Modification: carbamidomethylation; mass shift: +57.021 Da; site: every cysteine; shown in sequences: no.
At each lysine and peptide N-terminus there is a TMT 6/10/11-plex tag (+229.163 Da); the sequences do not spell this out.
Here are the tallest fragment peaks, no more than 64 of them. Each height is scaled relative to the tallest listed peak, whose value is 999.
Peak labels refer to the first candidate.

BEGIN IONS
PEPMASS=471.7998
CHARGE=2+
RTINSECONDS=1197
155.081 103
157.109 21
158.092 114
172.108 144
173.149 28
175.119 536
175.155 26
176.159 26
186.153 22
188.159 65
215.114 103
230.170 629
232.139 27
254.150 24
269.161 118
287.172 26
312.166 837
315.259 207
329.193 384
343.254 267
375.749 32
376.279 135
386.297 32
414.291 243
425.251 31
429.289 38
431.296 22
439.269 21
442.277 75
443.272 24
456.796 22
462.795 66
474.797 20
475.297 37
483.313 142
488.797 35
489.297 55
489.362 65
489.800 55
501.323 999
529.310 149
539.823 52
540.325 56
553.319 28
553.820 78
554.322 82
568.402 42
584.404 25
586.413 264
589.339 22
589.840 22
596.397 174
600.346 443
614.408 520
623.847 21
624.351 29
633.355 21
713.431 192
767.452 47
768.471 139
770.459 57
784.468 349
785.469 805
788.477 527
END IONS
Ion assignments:
PG internal 155.081
y(1)-H2O 157.109
y(1)-NH3 158.092
y(1) 175.119
y(2)-NH3 215.114
tag ion 230.170
y(2) 232.139
y(3)-NH3 312.166
a(1) 315.259
y(3) 329.193
b(1) 343.254
a(2) 386.297
b(2) 414.291
y(4)-NH3 425.251
y(4) 442.277
prec-H2O^2+ 462.795
b(3)-H2O 483.313
b(3) 501.323
y(5) 529.310
a(4) 586.413
b(4)-H2O 596.397
y(6) 600.346
b(4) 614.408
Possible sequences:
  LASIPGR - 50%
  LASLPGR - 50%
Leucine and isoleucine cannot be told apart here.
Precursor neutral mass: 941.585 Da

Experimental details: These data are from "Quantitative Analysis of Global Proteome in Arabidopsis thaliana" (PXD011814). Taxonomy: Arabidopsis thaliana. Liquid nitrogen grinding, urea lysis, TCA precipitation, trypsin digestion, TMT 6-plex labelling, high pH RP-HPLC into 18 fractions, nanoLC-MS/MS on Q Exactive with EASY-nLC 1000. Sample conditions: material: seedling. Digested with trypsin. Acquired on Q Exactive with HCD.